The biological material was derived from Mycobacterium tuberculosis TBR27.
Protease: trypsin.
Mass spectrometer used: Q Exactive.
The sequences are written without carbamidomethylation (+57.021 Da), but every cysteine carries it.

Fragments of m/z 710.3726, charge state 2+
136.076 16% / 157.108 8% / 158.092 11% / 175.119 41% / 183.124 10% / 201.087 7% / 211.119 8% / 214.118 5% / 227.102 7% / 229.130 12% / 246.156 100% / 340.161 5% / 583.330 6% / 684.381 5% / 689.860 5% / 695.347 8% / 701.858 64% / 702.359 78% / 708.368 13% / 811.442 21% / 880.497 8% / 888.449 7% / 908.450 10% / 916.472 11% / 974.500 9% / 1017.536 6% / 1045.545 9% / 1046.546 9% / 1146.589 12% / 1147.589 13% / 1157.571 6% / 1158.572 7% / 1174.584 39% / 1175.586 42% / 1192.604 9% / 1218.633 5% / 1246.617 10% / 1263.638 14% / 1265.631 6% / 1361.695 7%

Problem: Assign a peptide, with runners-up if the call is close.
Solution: RAGGAVAEVYAEAR
Match confidence: high, 99%

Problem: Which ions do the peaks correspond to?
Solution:
246.16 y2
702.36 precursor-NH3++ M+1
701.86 precursor-NH3++
1175.59 y12-NH3
175.12 y1
1174.58 b12
811.44 b9
136.08 Y immonium
1263.64 y13
1147.59 a12 M+1
708.37 y6
229.13 y2-NH3
1146.59 a12
158.09 y1-NH3
908.45 y8
1246.62 y13-NH3
1192.60 y12
1046.55 b11 M+1
1045.55 b11
974.50 b10
695.35 b8-NH3
157.11 y1-H2O
211.12 b2-NH3
201.09 internal AE
1158.57 b12-NH3 M+1
1157.57 b12-NH3
1017.54 a11
583.33 b7

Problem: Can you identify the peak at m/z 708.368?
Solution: m/z 708.368 is labelled y6, which refers to the last 6 residues (VYAEAR), charge 1+.

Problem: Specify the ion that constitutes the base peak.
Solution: m/z 246.156 corresponds to y2, i.e. the last 2 residues (AR), charge 1+.